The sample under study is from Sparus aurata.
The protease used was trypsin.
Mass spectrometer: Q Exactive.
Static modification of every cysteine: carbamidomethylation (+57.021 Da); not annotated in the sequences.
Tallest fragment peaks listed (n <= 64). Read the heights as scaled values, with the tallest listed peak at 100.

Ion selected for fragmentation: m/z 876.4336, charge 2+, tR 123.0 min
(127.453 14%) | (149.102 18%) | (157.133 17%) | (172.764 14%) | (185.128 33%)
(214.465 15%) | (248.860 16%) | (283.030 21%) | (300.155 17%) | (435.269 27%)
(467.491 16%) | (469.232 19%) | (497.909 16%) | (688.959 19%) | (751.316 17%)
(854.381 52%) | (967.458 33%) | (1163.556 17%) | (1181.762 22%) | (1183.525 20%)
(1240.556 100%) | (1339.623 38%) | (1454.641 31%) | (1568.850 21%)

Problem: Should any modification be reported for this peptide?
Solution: Negative.

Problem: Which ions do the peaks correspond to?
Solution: 435.269: y3 +FIR; 854.381: y7; 967.458: y8 +L; 1183.525: y10 +SE; 1240.556: y11 +G; 1339.623: y12 +V; 1454.641: y13 +D; 185.128: b2 +LA; 157.133: a2; 300.155: internal-ALD

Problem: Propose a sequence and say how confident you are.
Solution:
* LALDVGSELGCSDFIR	99%

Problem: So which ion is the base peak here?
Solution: At m/z 1240.556: y11, corresponding to the last 11 residues (GSELGCSDFIR), charge 1+.

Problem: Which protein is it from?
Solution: Purine nucleoside phosphorylase (pnp4b, A0A671UJG9), residues 174 to 189.

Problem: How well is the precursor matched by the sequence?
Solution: That is an error of -1.9 ppm, since the calculated m/z is 876.4353.

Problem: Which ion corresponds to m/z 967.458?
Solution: The ion observed at m/z 967.458 is y8. It represents the last 8 residues (LGCSDFIR), charge 1+.